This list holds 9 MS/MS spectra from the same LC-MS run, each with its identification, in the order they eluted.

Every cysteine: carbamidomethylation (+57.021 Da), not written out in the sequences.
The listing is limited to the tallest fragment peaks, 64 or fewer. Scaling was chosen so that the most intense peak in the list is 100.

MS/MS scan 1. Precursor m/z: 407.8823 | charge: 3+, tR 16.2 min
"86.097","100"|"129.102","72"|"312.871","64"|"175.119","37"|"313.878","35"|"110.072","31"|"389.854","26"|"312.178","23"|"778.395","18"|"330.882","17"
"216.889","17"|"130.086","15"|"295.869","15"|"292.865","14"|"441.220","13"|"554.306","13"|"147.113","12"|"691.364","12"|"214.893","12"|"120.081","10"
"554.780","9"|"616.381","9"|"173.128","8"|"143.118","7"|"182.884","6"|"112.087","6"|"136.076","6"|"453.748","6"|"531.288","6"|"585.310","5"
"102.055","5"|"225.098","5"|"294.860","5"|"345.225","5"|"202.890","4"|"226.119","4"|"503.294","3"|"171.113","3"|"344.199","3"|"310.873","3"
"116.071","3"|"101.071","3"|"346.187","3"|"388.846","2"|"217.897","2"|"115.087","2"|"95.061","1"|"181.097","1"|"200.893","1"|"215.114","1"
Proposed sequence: LSDKSHIEHR
Confidence: secure
Mods: none | Molecular formula: C51H84N18O17 | Monoisotopic mass: 1220.6262 Da | Precursor mass error: -0.9 ppm | Precursor neutral mass: 1220.625 Da | Order taken from the database: S2-D3
Peak annotations: 86.10 is L/I immonium, 175.12 is y1, 110.07 is H immonium, 312.18 is y2, 778.40 is y6, 441.22 is y3, 554.31 is y4, 691.36 is y5, 554.78 is y9++, 173.13 is a2, 112.09 is R-NH3 immonium, 453.75 is y7++, 102.06 is E immonium, 346.19 is y5++

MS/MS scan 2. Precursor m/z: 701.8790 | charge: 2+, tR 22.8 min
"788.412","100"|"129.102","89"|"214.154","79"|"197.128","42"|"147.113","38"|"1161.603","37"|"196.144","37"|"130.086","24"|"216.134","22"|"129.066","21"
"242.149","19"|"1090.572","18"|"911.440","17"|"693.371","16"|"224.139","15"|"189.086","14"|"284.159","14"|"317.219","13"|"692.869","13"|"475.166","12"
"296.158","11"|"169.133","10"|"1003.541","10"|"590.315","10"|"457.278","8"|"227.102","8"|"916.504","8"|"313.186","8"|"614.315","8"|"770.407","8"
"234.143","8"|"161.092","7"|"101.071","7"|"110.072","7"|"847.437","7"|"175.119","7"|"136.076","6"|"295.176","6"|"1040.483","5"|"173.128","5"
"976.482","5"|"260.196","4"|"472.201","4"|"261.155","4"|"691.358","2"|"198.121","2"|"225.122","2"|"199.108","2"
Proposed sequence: QIASSKPTGSEGLK
Confidence: secure
Mods: none | Molecular formula: C59H103N17O22 | Monoisotopic mass: 1401.7464 Da | Precursor mass error: -2.1 ppm | Precursor neutral mass: 1401.743 Da | Order taken from the database: Q1-I2, G9-E11
Peak annotations: 788.41 is y8, 129.10 is y1-H2O, 214.15 is a2, 147.11 is y1, 1161.60 is y12, 130.09 is y1-NH3, 216.13 is int SK, 242.15 is b2, 1090.57 is y11, 693.37 is parent-NH3++, 224.14 is b2-H2O, 317.22 is y3, 692.87 is parent-H2O++, 296.16 is b3-NH3, 1003.54 is y10, 590.32 is y6, 916.50 is y9, 313.19 is b3, 770.41 is y8-H2O, 101.07 is a1, 295.18 is b3-H2O, 260.20 is y2, 472.20 is int PTGSE, 691.36 is y7, 225.12 is b2-NH3, 199.11 is int PT

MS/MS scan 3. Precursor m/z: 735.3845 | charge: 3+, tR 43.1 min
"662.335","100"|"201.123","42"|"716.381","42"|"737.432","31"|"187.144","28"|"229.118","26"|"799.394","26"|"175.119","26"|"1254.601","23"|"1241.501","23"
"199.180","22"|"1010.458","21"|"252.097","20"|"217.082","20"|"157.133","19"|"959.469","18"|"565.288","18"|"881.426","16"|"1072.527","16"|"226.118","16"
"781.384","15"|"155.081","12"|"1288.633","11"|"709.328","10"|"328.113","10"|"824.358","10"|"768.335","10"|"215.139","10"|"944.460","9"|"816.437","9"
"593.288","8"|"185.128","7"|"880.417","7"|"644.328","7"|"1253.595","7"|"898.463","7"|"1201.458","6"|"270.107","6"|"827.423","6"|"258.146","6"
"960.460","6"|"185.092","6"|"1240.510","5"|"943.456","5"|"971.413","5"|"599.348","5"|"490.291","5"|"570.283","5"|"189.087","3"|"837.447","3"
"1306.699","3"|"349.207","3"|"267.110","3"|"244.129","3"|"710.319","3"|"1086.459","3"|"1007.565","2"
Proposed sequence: DLLKEHTIGPAMVHPSETTK
Confidence: secure
Mods: none | Molecular formula: C96H158N26O31S | Monoisotopic mass: 2203.1307 Da | Precursor mass error: +0.4 ppm | Precursor neutral mass: 2203.132 Da | Order taken from the database: D1-L2, L3-E5, H6-T7, P10-M12, S16-E17, T18-K20
Peak annotations: 662.34 is y6, 201.12 is a2, 229.12 is b2, 799.39 is y7, 1254.60 is y12, 565.29 is y5, 881.43 is y8-NH3, 226.12 is int GPA, 781.38 is y7-H2O, 644.33 is y6-H2O, 898.46 is y8, 599.35 is b5, 837.45 is b7, 1306.70 is b12, 349.21 is y3, 1007.57 is b9

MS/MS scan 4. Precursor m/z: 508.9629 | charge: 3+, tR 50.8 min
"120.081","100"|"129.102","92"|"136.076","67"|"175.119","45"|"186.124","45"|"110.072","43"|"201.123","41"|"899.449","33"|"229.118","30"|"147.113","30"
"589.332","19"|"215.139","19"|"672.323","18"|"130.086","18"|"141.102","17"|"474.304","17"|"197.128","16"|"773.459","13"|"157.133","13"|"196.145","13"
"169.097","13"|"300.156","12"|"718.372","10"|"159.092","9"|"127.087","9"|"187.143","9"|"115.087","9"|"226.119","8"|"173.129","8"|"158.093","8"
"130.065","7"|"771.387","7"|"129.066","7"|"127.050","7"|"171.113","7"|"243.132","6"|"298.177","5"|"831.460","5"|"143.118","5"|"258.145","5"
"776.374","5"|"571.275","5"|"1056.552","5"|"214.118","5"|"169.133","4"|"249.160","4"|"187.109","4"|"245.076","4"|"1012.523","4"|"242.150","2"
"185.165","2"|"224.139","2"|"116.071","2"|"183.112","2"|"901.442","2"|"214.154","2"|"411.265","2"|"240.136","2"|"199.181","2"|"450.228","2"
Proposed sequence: QIVKPQLEDLVSR
Confidence: probable
Mods: none | Molecular formula: C67H117N19O21 | Monoisotopic mass: 1523.8671 Da | Precursor mass error: -0.2 ppm | Precursor neutral mass: 1523.867 Da | Order taken from the database: Q1-I2, V3-Q6, L10-S12
Peak annotations: 175.12 is y1, 589.33 is y5, 474.30 is y4, 718.37 is y6, 158.09 is y1-NH3, 831.46 is y7, 242.15 is b2, 224.14 is b2-H2O, 214.15 is a2

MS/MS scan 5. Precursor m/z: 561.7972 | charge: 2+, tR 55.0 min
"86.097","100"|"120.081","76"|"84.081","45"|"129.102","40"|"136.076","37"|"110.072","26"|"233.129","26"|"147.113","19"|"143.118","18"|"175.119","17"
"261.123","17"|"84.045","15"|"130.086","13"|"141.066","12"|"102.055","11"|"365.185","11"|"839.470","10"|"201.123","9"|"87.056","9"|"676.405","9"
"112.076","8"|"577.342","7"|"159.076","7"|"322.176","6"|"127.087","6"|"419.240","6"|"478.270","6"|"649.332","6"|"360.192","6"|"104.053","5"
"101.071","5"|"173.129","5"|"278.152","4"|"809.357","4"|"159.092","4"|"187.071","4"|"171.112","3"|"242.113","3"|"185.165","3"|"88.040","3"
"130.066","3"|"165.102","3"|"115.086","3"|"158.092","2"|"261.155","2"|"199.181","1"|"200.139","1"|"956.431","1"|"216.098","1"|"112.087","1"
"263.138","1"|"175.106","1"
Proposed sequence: ADPYVVLSMK
Confidence: secure
Mods: none | Molecular formula: C51H83N11O15S | Monoisotopic mass: 1121.5791 Da | Precursor mass error: +0.7 ppm | Precursor neutral mass: 1121.580 Da | Order taken from the database: A1-D2
Peak annotations: 86.10 is L/I immonium, 84.08 is K-NH3 immonium, 129.10 is y1-H2O, 136.08 is Y immonium, 147.11 is y1, 130.09 is y1-NH3, 365.19 is y3, 839.47 is y7, 676.41 is y6, 577.34 is y5, 159.08 is a2, 478.27 is y4, 360.19 is int PYV, 104.05 is M immonium, 278.15 is y2, 187.07 is b2, 88.04 is D immonium

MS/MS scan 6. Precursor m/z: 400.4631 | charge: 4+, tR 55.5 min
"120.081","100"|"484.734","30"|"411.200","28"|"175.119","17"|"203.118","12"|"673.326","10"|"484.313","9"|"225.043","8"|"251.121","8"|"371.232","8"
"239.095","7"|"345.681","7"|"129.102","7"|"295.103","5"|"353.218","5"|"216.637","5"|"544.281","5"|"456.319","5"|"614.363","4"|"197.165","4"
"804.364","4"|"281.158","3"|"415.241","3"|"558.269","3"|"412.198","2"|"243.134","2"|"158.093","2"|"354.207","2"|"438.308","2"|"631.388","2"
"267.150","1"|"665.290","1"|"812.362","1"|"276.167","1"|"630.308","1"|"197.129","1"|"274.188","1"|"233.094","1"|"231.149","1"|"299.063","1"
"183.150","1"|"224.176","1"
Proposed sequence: KLEIFFMEETRR
Confidence: secure
Mods: none | Molecular formula: C72H115N19O20S | Monoisotopic mass: 1597.8286 Da | Precursor mass error: -3.3 ppm | Precursor neutral mass: 1597.823 Da | Order taken from the database: K1-E3, T10-R11
Peak annotations: 120.08 is F immonium, 484.73 is y7++, 411.20 is y6++, 175.12 is y1, 673.33 is y5-NH3, 484.31 is b4, 371.23 is b3, 345.68 is y5++, 353.22 is b3-H2O, 216.64 is y3++, 544.28 is y4-NH3, 456.32 is a4, 804.36 is y6-NH3, 281.16 is y4++, 415.24 is y3-NH3, 558.27 is y8++, 243.13 is int LE, 158.09 is y1-NH3, 631.39 is b5, 224.18 is b2-H2O

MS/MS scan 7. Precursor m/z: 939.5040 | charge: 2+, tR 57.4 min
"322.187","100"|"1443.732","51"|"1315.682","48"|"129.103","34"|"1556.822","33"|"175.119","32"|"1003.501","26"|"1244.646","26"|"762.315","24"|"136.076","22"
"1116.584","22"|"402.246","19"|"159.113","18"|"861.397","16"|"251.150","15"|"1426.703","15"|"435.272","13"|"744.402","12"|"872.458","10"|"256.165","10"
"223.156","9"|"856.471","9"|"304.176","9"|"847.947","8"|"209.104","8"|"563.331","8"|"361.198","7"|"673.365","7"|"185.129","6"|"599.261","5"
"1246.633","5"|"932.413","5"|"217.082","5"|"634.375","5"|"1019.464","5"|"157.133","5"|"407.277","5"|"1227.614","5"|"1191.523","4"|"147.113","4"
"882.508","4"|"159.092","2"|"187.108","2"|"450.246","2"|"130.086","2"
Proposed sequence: IAHLQAQLMQAAAEGAVR
Confidence: secure
Mods: none | Molecular formula: C80H136N26O24S | Monoisotopic mass: 1876.9942 Da | Precursor mass error: -0.4 ppm | Precursor neutral mass: 1876.993 Da | Order taken from the database: I1-A2, A12-E14, G15-V17
Peak annotations: 322.19 is b3, 1443.73 is y14, 1315.68 is y13, 1556.82 is y15, 175.12 is y1, 1003.50 is y10, 1244.65 is y12, 1116.58 is y11, 402.25 is y4, 251.15 is int HL, 1426.70 is y14-NH3, 435.27 is b4, 744.40 is y8, 872.46 is y9, 223.16 is int HL-CO, 304.18 is b3-H2O, 209.10 is int AH, 563.33 is b5, 673.37 is y7, 185.13 is b2, 634.38 is b6, 157.13 is a2, 407.28 is a4, 1227.61 is y12-NH3, 450.25 is int AHLQ

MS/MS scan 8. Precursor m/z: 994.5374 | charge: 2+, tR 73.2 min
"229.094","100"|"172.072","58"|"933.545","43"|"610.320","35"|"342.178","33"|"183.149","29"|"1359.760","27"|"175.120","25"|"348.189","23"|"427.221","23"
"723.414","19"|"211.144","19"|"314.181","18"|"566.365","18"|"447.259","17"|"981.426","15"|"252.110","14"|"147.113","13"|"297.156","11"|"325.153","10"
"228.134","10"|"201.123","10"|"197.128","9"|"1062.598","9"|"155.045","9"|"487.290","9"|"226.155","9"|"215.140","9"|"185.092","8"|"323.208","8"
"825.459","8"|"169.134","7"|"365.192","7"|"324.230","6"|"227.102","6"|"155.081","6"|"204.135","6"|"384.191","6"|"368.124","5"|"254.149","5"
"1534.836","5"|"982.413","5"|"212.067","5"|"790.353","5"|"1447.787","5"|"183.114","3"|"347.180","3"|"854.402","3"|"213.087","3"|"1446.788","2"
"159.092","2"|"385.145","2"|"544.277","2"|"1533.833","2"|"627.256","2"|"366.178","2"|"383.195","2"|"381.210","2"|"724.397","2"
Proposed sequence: NGGILSSPSIEPIIYVGSGK
Confidence: secure
Mods: none | Molecular formula: C89H146N22O29 | Monoisotopic mass: 1987.0626 Da | Precursor mass error: -1.2 ppm | Precursor neutral mass: 1987.060 Da | Order taken from the database: N1-G2, P8-I10, P12-I13, G17-S18
Peak annotations: 229.09 is b3, 172.07 is b2, 933.55 is y9, 610.32 is y6, 342.18 is b4, 183.15 is int PI-CO, 1359.76 is y13, 348.19 is y4, 427.22 is int PSIE, 723.41 is y7, 211.14 is int PI, 314.18 is a4, 447.26 is y5, 147.11 is y1, 325.15 is b4-NH3, 228.13 is int GGI, 201.12 is int LS, 1062.60 is y10, 155.05 is b2-NH3, 487.29 is int PIIY, 185.09 is int SP, 324.23 is int PII, 227.10 is int EP, 204.14 is y2, 212.07 is b3-NH3, 183.11 is int LS-H2O, 1446.79 is y14, 1533.83 is y15

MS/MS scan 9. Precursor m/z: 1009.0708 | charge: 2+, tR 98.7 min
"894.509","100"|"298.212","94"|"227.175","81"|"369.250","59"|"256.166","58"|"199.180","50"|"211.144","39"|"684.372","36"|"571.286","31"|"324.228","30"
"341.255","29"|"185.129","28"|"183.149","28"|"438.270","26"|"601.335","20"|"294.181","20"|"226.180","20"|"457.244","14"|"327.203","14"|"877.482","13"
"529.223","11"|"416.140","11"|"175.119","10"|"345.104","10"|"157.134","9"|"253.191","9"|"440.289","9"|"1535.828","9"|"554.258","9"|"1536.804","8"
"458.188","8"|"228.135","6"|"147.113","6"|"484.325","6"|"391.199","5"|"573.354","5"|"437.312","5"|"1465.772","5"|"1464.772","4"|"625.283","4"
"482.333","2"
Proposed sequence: LLAAIANDDILPILNYFK
Confidence: secure
Mods: none | Molecular formula: C96H153N21O26 | Monoisotopic mass: 2016.1296 Da | Precursor mass error: -1.2 ppm | Precursor neutral mass: 2016.127 Da | Order taken from the database: N7-L11, P12-I13
Peak annotations: 894.51 is y7, 298.21 is b3, 227.18 is b2, 369.25 is b4, 256.17 is int LAA, 199.18 is a2, 211.14 is int LP, 684.37 is y5, 571.29 is y4, 324.23 is int ILP, 341.26 is a4, 185.13 is int LA, 183.15 is int LP-CO, 438.27 is int PILN, 601.34 is int PILNY, 294.18 is y2, 457.24 is y3, 327.20 is int AAIA, 877.48 is y7-NH3, 416.14 is int ANDD, 345.10 is int NDD, 157.13 is int LA-CO, 554.26 is y4-NH3, 458.19 is int NDDI, 228.14 is int LN, 147.11 is y1, 391.20 is int LNY, 437.31 is int ILPI, 1465.77 is y12 13C, 1464.77 is y12, 482.33 is b5

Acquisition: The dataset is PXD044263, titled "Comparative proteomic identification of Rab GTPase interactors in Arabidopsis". Sample from Arabidopsis thaliana. Sample conditions: strain: Col-0; material: roots; treatment: naphthyl acetic acid; dose: 5 µM; time: 3 days after treatment (17 days growth); medium: 0.3x Murashige and Skoog, 1% sucrose, liquid; extract: anti-GFP co-immunoprecipitation of crosslinked microsomes. Peptides were produced with trypsin as the protease. The mass spectrometer was Q Exactive.